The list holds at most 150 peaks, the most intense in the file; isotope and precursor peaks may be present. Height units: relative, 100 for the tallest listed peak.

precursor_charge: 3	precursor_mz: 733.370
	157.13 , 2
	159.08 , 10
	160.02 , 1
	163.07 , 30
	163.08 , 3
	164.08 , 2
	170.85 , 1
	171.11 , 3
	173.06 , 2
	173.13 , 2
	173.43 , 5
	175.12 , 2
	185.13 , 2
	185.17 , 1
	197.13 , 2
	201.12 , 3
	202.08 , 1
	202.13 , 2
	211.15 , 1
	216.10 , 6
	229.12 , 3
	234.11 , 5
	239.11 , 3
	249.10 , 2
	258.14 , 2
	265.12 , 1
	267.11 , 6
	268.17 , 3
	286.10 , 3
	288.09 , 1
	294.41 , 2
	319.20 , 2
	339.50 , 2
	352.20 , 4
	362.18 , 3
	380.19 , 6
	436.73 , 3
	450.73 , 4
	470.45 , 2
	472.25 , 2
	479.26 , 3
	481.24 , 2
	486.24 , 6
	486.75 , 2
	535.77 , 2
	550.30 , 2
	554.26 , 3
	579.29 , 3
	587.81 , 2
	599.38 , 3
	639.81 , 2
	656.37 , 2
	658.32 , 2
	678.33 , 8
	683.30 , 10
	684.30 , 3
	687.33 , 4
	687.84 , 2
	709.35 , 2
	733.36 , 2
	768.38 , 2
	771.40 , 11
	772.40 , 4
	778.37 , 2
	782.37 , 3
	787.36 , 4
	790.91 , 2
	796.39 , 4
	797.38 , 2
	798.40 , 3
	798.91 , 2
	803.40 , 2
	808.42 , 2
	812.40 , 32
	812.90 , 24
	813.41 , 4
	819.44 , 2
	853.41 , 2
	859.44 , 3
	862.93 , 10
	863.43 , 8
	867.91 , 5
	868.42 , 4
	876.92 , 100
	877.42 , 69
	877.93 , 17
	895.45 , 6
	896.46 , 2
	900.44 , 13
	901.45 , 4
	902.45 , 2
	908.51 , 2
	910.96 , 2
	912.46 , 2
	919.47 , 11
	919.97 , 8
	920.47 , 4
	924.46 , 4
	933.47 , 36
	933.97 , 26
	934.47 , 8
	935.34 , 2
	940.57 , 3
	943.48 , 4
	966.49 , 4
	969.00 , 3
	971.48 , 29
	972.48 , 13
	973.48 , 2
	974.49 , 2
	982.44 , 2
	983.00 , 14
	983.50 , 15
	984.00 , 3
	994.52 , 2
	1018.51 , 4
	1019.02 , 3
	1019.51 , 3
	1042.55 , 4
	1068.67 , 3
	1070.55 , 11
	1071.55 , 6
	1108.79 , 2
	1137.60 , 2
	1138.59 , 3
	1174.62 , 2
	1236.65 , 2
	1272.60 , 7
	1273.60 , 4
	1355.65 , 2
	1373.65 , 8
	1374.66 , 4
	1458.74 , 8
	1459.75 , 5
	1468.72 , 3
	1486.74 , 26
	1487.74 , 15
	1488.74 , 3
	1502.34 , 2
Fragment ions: 157.13 = a2 | 159.08 = int AS | 163.07 = y2 | 164.08 = y2 isotope | 171.11 = int AV | 185.13 = b2 | 216.10 = y3-H2O | 234.11 = y3 | 239.11 = int HE-CO | 249.10 = int HE-H2O | 258.14 = int AVS | 267.11 = int HE | 352.20 = int TIH | 362.18 = int IHE-H2O | 380.19 = int IHE | 450.73 = b8++ | 472.25 = int VRSE | 479.26 = int HEIV | 481.24 = int TIHE | 486.24 = b9++ | 486.75 = b9++ isotope | 535.77 = b10++ | 579.29 = b11++ | 656.37 = b6 | 678.33 = b13-H2O++ | 687.33 = b13++ | 687.84 = b13++ isotope | 771.40 = b7 | 772.40 = b7 isotope | 803.40 = b15-H2O++ | 812.40 = b15++ | 812.90 = b15++ isotope | 813.41 = b15++ 2nd isotope | 867.91 = b16-H2O++ | 868.42 = b16-H2O++ isotope | 876.92 = b16++ | 877.42 = b16++ isotope | 877.93 = b16++ 2nd isotope | 900.44 = b8 | 901.45 = b8 isotope | 902.45 = b8 2nd isotope | 924.46 = b17-H2O++ | 933.47 = b17++ | 933.97 = b17++ isotope | 934.47 = b17++ 2nd isotope | 943.48 = a9 | 971.48 = b9 | 972.48 = b9 isotope | 973.48 = b9 2nd isotope | 974.49 = b9 3rd isotope | 983.00 = b18++ | 983.50 = b18++ isotope | 984.00 = b18++ 2nd isotope | 1018.51 = b19++ | 1019.02 = b19++ isotope | 1019.51 = b19++ 2nd isotope | 1042.55 = a10 | 1070.55 = b10 | 1071.55 = b10 isotope | 1272.60 = b12 | 1273.60 = b12 isotope | 1355.65 = b13-H2O | 1373.65 = b13 | 1374.66 = b13 isotope | 1458.74 = a14 | 1459.75 = a14 isotope | 1468.72 = b14-H2O | 1486.74 = b14 | 1487.74 = b14 isotope | 1488.74 = b14 2nd isotope
Call: LAVRSEDEAVSDTIHEIVASG [secure]
Calculated monoisotopic mass: 2197.0863 Da | Share of listed intensity explained: 78% | Cleavages seen: 15 of 20 | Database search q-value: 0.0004 | Measured neutral mass: 2197.088 Da | Residues the ladder does not order: L1-A2, V3-E6, S20-G21

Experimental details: Proteins were digested with trypsin. The instrument in this experiment was Orbitrap Fusion; ions were fragmented by HCD.